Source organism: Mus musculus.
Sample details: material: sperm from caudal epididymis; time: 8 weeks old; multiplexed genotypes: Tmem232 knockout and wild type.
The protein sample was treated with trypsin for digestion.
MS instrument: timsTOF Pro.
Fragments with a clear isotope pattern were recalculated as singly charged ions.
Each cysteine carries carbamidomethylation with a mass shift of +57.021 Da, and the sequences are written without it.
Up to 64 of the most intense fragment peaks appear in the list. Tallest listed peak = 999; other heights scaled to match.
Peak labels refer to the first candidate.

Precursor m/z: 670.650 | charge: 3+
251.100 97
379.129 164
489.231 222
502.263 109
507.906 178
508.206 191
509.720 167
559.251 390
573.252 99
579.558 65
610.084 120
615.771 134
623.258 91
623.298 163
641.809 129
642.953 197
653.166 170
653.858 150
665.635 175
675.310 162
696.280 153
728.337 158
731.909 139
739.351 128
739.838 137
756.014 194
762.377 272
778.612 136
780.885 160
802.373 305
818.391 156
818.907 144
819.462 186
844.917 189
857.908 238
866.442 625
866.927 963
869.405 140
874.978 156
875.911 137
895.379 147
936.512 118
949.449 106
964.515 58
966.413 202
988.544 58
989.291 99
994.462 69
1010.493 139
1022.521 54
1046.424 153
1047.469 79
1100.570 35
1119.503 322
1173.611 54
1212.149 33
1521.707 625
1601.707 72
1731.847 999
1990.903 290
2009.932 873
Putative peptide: none found
Precursor neutral mass: 2008.928 Da